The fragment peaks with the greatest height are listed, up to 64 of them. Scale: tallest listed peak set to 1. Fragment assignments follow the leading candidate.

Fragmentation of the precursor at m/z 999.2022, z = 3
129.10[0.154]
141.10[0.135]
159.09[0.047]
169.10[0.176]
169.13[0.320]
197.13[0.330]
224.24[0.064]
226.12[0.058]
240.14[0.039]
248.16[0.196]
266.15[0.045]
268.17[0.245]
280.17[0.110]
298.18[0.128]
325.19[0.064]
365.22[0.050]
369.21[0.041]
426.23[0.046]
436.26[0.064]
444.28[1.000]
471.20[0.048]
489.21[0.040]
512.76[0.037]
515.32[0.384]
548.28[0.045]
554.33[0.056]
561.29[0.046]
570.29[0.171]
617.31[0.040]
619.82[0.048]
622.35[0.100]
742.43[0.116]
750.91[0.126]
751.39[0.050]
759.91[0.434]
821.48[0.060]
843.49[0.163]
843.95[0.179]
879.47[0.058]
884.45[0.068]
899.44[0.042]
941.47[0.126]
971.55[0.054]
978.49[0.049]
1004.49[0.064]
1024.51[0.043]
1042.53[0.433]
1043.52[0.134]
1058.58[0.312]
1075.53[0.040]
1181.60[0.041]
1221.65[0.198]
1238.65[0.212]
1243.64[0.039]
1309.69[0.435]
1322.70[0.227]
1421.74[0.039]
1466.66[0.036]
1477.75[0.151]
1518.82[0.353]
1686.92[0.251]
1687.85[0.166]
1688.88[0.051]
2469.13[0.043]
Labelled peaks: 248.16 = y2 +TK, 444.28 = y4 +PV, 515.32 = y5 +A, 742.43 = y7 +NI, 843.49 = y8 +T, 971.55 = y9 +Q, 1058.58 = y10 +S, 1221.65 = y11 +Y, 1322.70 = y12 +T, 1421.74 = y13 +V, 1518.82 = y14 +P, 759.91 = y14++, 1686.92 = y16 +PA, 843.95 = y16++, 879.47 = y17++ +A, 489.21 = b5, 617.31 = b6 +K, 941.47 = b9 +PQV, 1042.53 = b10 +T, 570.29 = b11++ +P, 1238.65 = b12 +V, 619.82 = b12++, 1309.69 = b13 +A, 129.10 = y1-H2O, 750.91 = y14-H2O++, 751.39 = y14-NH3++, 471.20 = b5-H2O, 1024.51 = b10-H2O, 512.76 = b10-H2O++, 561.29 = b11-H2O++, 1004.49 = b20-NH3++, 141.10 = int. AP-CO, 169.10 = int. AP, 169.13 = int. PV-CO, 197.13 = int. PV, 226.12 = int. PQ, 240.14 = int. APA, 266.15 = int. PAP, 268.17 = int. PVA, 280.17 = int. VTP-H2O, 298.18 = int. VTP, 325.19 = int. PQV, 365.22 = int. PVAP, 369.21 = int. TPVA, 426.23 = int. PQVT, 436.26 = int. PVAPA, 548.28 = int. PVTYS, 622.35 = int. PQVTPV, 159.09 = W immonium
Sequence: GGSTWKPQVTPVAPAPVTYSQTNIAPVTK (0.99)
Modifications: none; Molecular formula: C136H215N35O41; Monoisotopic mass: 2994.5815 Da; Error: +1.1 ppm; Share of listed intensity explained: 89%; Bond coverage: 18 of 28; Source protein: LIM zinc-binding domain-containing protein (ANN_15074, A0ABQ8SZM6); Protein positions: 48-76; Measured neutral mass: 2994.585 Da; Residues whose order the peaks leave open: G1-W5, P7-V9, P14-A15, N23-I24, P26-V27, T28-K29

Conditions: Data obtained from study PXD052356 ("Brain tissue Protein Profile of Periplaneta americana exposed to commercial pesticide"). Sample source (organism): Periplaneta americana. Enzyme: trypsin. Setup: Q Exactive, HCD.